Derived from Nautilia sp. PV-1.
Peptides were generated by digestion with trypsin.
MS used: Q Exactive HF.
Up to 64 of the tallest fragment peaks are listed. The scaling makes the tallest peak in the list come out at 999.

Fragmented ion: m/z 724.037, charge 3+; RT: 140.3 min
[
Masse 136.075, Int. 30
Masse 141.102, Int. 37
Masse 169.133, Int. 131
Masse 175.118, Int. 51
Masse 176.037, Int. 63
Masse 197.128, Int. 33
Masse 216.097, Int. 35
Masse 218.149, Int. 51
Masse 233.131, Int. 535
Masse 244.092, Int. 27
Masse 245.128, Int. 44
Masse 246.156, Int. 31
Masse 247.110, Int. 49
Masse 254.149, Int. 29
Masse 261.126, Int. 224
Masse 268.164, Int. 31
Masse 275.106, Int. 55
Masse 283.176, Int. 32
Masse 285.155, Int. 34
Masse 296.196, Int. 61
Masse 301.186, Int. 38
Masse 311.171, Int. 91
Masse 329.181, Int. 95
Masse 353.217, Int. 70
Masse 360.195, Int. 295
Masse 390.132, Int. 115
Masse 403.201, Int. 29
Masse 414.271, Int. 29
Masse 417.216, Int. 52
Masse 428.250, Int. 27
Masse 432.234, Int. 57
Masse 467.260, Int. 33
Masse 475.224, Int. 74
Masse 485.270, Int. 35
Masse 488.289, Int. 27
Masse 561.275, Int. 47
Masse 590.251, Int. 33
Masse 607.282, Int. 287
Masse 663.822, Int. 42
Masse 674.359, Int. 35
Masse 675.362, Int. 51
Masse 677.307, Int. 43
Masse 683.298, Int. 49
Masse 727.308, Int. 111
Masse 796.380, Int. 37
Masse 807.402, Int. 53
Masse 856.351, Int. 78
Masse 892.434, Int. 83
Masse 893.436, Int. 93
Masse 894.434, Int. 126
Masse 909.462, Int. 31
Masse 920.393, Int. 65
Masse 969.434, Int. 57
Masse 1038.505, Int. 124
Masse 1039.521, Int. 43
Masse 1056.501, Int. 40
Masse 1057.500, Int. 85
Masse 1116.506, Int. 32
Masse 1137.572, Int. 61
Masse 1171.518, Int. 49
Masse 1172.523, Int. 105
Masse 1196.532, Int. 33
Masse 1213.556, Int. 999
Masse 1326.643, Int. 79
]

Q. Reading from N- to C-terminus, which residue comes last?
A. Arginine [R].

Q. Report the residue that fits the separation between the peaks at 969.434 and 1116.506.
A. They sit 147.072 apart, and that matches phenylalanine (F) (residue mass 147.068).

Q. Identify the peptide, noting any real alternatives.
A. M(ox)IVGVGASLIPFLEHDDANR (99%)

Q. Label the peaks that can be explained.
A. 175.118 = y1; 197.128 = b2-CH4SO; 216.097 = int(GAS); 233.131 = a2; 245.128 = int(PF); 261.126 = b2; 285.155 = int(GVGA); 296.196 = b3-CH4SO; 329.181 = int(GASL); 353.217 = b4-CH4SO; 360.195 = b3; 417.216 = b4; 475.224 = y4; 590.251 = y5; 607.282 = y10²⁺; 663.822 = y11²⁺; 727.308 = y6; 856.351 = y7; 969.434 = y8; 1116.506 = y9; 1196.532 = y10-NH3; 1213.556 = y10; 1326.643 = y11

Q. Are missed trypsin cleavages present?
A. Zero.

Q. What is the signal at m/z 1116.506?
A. It is y9 at m/z 1116.506: the last 9 residues (FLEHDDANR), charge 1+.

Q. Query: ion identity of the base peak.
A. m/z 1213.556 corresponds to y10, i.e. the last 10 residues (PFLEHDDANR), charge 1+.

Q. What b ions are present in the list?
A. b2, b3 and b4.